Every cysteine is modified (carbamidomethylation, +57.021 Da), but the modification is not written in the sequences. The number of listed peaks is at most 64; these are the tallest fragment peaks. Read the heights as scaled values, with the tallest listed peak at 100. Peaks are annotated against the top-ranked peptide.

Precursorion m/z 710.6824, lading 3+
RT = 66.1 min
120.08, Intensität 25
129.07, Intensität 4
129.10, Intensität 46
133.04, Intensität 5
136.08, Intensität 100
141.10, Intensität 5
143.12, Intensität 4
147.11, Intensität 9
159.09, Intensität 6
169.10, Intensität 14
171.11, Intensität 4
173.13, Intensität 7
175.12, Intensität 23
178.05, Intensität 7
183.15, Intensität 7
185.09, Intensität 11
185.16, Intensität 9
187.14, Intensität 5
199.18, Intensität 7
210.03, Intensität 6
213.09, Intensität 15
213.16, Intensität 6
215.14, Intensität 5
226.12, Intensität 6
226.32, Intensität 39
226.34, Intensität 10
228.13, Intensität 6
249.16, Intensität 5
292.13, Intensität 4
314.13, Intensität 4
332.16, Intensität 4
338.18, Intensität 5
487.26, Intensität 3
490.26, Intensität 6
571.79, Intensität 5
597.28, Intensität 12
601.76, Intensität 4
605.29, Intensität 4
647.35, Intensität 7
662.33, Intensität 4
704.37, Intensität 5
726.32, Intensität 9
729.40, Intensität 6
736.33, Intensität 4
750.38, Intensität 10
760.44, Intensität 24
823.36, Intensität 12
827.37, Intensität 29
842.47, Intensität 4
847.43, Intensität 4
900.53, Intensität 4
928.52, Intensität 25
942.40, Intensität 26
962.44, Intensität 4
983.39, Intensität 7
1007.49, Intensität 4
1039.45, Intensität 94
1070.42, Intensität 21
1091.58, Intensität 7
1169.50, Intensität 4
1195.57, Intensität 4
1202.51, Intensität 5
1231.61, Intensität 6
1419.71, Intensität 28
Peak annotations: immonium C(cam) (133.04); immonium Y (136.08); int. PA-CO (141.10); int. PA (169.10); y1 (175.12); int. PD-CO (185.09); int. PD (213.09); int. LN (228.13); int. YQ (292.13); int. PDT (314.13); int. PAY (332.16); y2 (338.18); y4 (597.28); y9++ (601.76); b5 (647.35); y5 (726.32); b6 (760.44); y6 (827.37); a8 (900.53); b8 (928.52); y7 (942.40); y8 (1039.45); b9 (1091.58); y9 (1202.51)
Peptide call: KYQLNLPAYPDTECVYR, probability 99%
Calculated mass: 2129.0252 Da | Backbone bonds with an ion: 10 of 16 | Measured neutral mass: 2129.025 Da | Order taken from the database: K1-N5, P7-A8, C14-V15
Probably co-isolated: MTVDESGQLVSCSMDDTVR (3+), giving y4 (490.26); y5 (605.29); y6 (736.33); y7 (823.36); y8 (983.39); y9 (1070.42); y10 (1169.50)

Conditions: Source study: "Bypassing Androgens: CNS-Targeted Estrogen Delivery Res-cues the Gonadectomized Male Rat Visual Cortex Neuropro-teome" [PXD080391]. The sample was taken from Rattus norvegicus. The proteins were cleaved with trypsin. The instrument used was Orbitrap Exploris 480.